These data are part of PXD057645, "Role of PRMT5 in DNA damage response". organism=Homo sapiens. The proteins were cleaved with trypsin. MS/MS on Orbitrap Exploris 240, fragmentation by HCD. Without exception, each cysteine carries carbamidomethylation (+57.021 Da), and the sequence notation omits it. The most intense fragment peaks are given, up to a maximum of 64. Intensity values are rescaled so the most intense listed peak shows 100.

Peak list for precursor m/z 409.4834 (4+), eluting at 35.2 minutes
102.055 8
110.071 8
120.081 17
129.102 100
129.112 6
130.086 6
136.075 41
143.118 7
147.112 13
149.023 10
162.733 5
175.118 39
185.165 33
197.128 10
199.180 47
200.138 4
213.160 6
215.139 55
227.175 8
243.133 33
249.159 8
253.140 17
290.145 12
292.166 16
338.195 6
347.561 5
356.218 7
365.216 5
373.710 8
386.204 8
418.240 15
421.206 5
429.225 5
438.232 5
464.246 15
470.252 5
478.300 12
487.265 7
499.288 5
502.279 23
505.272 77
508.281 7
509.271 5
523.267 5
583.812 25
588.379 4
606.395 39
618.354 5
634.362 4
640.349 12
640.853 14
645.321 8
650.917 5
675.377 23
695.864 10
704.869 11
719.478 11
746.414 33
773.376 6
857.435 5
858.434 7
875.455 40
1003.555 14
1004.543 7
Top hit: LIELYKEAGISKDR [0.99]
Mods: none
Elemental formula: C73H123N19O23
Precursor mass error: +0.3 ppm
Intensity explained: 63%
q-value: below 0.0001
Peaks accounted for:
y1: 175.118
y2: 290.145
y3: 418.240
y4: 505.272
y4 2+: 253.140
y5: 618.354
y6: 675.377
y6 2+: 338.195
y7: 746.414
y7 2+: 373.710
y8: 875.455
y8 2+: 438.232
y9: 1003.555
y9 2+: 502.279
y10 2+: 583.812
y11 2+: 640.349
y12 2+: 704.869
y12 3+: 470.252
b2: 227.175
b3: 356.218
y4-H2O: 487.265
y8-NH3: 858.434
y8-H2O 2+: 429.225
y12-H2O 2+: 695.864
a2: 199.180
int IE-CO: 215.139
int IE: 243.133
int YK: 292.166
int KEAG: 386.204
int YKE: 421.206
immonium E: 102.055
immonium R: 129.112
immonium Y: 136.075
y11 2+ iso1: 640.853